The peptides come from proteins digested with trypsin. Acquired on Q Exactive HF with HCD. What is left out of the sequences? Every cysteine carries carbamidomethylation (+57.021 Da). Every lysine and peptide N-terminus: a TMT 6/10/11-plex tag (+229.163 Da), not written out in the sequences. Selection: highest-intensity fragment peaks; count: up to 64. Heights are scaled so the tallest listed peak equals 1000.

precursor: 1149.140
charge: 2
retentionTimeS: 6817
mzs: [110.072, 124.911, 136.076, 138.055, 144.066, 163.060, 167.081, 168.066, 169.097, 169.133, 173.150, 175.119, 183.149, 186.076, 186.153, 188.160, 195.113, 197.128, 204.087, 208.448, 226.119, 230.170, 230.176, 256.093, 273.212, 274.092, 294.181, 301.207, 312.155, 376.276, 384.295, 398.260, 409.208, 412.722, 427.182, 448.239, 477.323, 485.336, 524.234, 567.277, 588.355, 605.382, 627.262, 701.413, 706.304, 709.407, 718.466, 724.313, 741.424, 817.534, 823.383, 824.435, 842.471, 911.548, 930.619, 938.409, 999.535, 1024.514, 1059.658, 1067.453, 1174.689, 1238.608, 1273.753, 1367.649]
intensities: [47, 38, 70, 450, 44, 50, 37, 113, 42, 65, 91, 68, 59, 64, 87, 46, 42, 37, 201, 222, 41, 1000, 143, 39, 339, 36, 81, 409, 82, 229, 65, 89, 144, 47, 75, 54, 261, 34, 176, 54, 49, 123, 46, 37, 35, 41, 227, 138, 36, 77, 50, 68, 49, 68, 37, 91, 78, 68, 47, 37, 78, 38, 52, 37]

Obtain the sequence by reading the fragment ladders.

The precursor m/z of 1149.140 at charge 2+ translates to a neutral mass of 2296.265 Da.

For the y series, read from the C-terminus and start from water plus a proton (19.018):
y1 376.276: +357.258 = K(+229.16)
y2 477.323: +101.047 = T
y3 605.382: +128.059 = Q
y4 718.466: +113.084 = L/I
y5 817.534: +99.068 = V
y6 930.619: +113.085 = L/I
y7 1059.658: +129.039 = E
y8 1174.689: +115.031 = D
y9 1273.753: +99.064 = V
Going from the last y ion to the whole peptide (MH+): 1023.52 = a gap (residues unknown)

b series | from N-terminus | start H+ (1.007):
b1 301.207: +300.200 = A with the terminal +229.16
b2 398.260: +97.053 = P
b? 709.407: +311.147 = a gap (residues unknown)
b? 824.435: +115.028 = D
b? 1024.514: +200.079 = a gap that could be A + E
b? 1238.608: +214.094 = a gap that could be D + V
b? 1367.649: +129.041 = E

These steps get as far as AP<gap 311.147>D<gap 200.079>VDELVLQTK, leaving the gaps open. Each L may be isoleucine.

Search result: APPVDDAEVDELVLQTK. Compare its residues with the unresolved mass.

Gap 311.147 -> PVD (311.148)
Gap 200.079 -> AE (200.080)
Calculated mass 2296.257 Da; observed 2296.265 Da.

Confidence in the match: confident, 99%
Marked peaks:
| m/z | ion |
|---|---|
| 230.170 | cleaved tag |
| 273.212 | a1 |
| 294.181 | internal PPV |
| 301.207 | b1 |
| 312.155 | internal PVD |
| 376.276 | y1 |
| 398.260 | b2 |
| 409.208 | internal PPVD |
| 427.182 | internal PVDD |
| 477.323 | y2 |
| 524.234 | internal PPVDD |
| 588.355 | y3-NH3 |
| 605.382 | y3 |
| 627.262 | internal PVDDAE |
| 709.407 | b5 |
| 718.466 | y4 |
| 817.534 | y5 |
| 824.435 | b6 |
| 930.619 | y6 |
| 1024.514 | b8 |
| 1059.658 | y7 |
| 1174.689 | y8 |
| 1238.608 | b10 |
| 1273.753 | y9 |
| 1367.649 | b11 |